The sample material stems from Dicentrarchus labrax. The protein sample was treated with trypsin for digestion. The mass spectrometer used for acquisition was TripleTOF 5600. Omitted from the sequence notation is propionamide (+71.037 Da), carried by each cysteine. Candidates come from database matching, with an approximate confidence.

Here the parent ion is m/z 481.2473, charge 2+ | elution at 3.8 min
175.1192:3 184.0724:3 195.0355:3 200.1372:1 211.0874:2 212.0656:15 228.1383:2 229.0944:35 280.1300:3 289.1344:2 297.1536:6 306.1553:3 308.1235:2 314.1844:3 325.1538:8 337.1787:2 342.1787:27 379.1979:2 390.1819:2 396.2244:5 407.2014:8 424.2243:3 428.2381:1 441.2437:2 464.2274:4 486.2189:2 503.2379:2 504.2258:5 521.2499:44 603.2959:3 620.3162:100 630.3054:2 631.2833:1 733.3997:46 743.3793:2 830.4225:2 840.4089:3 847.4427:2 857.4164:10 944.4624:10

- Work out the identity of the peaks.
  620.3162: y5+; 733.3997: y6+; 521.2499: y4+; 229.0944: b2+; 342.1787: b3+; 212.0656: b2-NH3+; 325.1538: b3-NH3+; 407.2014: y3+; 504.2258: y4-NH3+; 306.1553: y2+; 175.1192: y1+; 603.2959: y5-NH3+; 424.2243: y7++; 314.1844: a3+; 441.2437: b4+; 847.4427: y7+; 830.4225: y7-NH3+; 503.2379: y4-H2O+; 390.1819: y3-NH3+; 289.1344: y2-NH3+

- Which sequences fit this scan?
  {"NNIVNTMR": 0.99}

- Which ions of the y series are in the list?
  y1, y2, y3, y4, y5, y6 and y7.

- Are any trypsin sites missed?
  Zero missed sites.

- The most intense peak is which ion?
  The ion observed at m/z 620.3162 is y5+. It represents the last 5 residues (VNTMR), charge 1+.